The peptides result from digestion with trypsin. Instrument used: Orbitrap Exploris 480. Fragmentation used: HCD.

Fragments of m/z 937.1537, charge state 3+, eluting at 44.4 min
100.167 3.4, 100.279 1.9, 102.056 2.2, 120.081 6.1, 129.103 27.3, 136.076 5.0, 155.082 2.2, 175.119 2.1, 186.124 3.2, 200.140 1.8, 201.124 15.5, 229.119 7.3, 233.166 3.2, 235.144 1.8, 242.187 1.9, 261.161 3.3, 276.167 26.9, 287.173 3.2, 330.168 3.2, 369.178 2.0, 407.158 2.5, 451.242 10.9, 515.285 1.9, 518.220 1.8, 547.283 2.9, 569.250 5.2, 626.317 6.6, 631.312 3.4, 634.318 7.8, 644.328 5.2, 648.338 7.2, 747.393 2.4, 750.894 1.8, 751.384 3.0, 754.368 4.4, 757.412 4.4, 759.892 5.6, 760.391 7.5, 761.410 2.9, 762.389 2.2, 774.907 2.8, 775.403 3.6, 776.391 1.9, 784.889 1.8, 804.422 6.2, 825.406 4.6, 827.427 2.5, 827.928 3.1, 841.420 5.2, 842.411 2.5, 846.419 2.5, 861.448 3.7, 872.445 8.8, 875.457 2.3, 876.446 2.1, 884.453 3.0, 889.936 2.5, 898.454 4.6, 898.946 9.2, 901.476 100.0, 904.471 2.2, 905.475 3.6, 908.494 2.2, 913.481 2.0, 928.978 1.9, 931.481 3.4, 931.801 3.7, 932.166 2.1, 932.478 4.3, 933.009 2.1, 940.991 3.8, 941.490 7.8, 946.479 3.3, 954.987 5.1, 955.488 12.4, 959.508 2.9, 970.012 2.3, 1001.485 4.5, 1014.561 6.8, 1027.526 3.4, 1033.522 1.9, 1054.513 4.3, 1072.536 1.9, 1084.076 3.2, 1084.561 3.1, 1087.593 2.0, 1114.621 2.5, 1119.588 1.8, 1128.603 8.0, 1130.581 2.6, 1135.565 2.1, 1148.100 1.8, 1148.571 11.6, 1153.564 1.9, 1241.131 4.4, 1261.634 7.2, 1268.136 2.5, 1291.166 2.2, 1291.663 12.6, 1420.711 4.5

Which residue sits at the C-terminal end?
Arginine [R].

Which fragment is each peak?
E immonium 102.056
F immonium 120.081
Y immonium 136.076
internal PG 155.082
y1 175.119
internal GK 186.124
a2 201.124
b2 229.119
internal FL-CO 233.166
internal LK 242.187
internal FL 261.161
y2 276.167
internal TGK 287.173
b3 330.168
b4-H2O 369.178
internal EYN 407.158
y9++ 451.242
b5 515.285
y5 547.283
b6-H2O 626.317
y6 634.318
b6 644.328
b13-NH3++ 751.384
b7 757.412
b13++ 759.892
b13++ isotope 760.391
y14++ 774.907
y14++ isotope 775.403
y8 804.422
y22+++ 827.427
b14++ 841.420
b8 872.445
y9-NH3 884.453
b15-NH3++ 889.936
y9 901.476
precursor-NH3+++ 931.481
b16-NH3++ 946.479
b16++ 954.987
b9 1001.485
y10 1014.561
y11 1128.603
b11 1261.634
y23++ 1291.166
y12 1291.663
y13 1420.711

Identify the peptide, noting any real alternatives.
{"DITGKELDEFLKEYNIPGISGVDTR": "secure, 99%"}